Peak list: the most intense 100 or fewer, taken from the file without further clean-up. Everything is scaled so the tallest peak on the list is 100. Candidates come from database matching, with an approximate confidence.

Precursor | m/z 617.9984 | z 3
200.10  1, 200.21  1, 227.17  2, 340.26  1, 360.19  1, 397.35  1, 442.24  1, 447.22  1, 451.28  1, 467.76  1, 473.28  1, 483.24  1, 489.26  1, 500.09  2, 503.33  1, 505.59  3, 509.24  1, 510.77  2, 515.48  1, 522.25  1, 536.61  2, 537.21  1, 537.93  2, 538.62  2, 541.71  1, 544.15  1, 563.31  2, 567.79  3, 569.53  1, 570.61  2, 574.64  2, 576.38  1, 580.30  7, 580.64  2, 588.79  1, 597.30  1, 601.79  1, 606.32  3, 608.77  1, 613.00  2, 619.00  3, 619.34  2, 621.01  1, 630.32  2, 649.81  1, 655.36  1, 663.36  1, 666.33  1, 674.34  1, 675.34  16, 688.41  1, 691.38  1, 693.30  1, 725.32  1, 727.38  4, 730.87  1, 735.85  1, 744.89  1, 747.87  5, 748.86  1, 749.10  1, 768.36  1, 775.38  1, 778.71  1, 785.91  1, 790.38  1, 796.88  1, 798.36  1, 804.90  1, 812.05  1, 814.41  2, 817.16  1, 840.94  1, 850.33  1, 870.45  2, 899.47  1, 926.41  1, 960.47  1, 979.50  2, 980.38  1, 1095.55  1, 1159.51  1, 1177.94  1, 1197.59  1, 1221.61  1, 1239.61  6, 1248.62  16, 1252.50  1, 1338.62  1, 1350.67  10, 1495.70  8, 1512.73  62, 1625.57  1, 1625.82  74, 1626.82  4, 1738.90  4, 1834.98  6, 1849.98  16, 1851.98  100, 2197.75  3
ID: LLIYGASNRYTGVPD(cam)R
Est. probability: 0.35
Precursor neutral mass: 1850.973 Da
Ion assignments:
* 227.17 = b2
* 340.26 = b3
* 503.33 = b4
* 510.77 = y8 2+
* 567.79 = y9 2+
* 580.30 = y15 3+
* 580.64 = y15 3+ iso1
* 655.36 = b12 2+
* 666.33 = y12-H2O 2+
* 675.34 = y12 2+
* 747.87 = y13-H2O 2+
* 804.90 = y14-NH3 2+
* 1221.61 = y10
* 1495.70 = y13-NH3
* 1512.73 = y13
* 1625.82 = y14
* 1626.82 = y14 iso1
* 1738.90 = y15
* 1851.98 = prec

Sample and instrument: Taxon: Homo sapiens. Digestion enzyme: trypsin. Acquisition was done on maXis.